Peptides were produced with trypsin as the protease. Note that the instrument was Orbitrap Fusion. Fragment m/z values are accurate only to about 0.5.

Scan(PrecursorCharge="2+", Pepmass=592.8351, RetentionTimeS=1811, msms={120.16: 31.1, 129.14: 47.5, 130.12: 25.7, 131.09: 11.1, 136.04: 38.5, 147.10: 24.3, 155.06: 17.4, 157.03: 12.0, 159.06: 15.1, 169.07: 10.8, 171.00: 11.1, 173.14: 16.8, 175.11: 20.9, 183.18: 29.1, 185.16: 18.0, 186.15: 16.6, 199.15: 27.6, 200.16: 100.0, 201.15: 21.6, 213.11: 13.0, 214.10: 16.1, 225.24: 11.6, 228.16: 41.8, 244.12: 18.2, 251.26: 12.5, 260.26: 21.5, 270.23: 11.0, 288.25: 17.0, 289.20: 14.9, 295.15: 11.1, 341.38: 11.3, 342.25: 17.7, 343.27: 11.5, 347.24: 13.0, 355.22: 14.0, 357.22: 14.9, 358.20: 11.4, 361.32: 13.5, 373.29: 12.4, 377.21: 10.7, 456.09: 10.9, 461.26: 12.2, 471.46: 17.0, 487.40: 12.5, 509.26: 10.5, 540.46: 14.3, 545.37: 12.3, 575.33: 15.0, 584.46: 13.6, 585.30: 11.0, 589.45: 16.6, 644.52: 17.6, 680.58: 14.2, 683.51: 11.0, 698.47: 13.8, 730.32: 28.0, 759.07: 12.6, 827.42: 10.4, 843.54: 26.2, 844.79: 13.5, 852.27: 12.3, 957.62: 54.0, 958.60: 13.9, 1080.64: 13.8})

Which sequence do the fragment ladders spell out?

The precursor appears at m/z 592.8351 with charge 2+; its neutral mass is 1183.656 Da.

y ladder from the C-terminus, baseline water + proton = 19.018:
y1 147.10: +128.08 = K/Q
y2 260.26: +113.16 = L/I
y3 373.29: +113.03 = L/I
y4 487.40: +114.11 = N
y6 730.32: +242.92 = tentatively D + K/Q, or E + N, or G + W, or R + S, order unknown
y7 843.54: +113.22 = L/I
y8 957.62: +114.08 = N
Subtract the last y ion from the whole peptide (MH+): 227.04 = tentatively A + R, or K/Q + V, or L/I + N, order unknown

b series read N-terminus first; origin at a proton (1.007):
b2 228.16: +227.15 = tentatively A + R, or K/Q + V, or L/I + N, order unknown
b3 342.25: +114.09 = N
b 698.47: +356.22 = a gap that this step does not resolve

Result: (227.15 Da)NL(242.92 Da)NLL(K/Q), incomplete where a mass is shown. L = Leu or Ile.

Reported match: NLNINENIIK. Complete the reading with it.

227.15 = NL (calculated 227.127)
242.92 = NE (calculated 243.086)
The peptide's calculated mass is 1183.656 Da.

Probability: 99%
Fragment annotation:
| m/z | ion |
|---|---|
| 147.10 | y1 +K |
| 260.26 | y2 +I |
| 373.29 | y3 +I |
| 487.40 | y4 +N |
| 730.32 | y6 +NE |
| 843.54 | y7 +I |
| 957.62 | y8 +N |
| 228.16 | b2 +NL |
| 342.25 | b3 +N |
| 698.47 | b6 +INE |
| 129.14 | y1-H2O |
| 200.16 | a2 |
| 958.60 | y8 M+1 |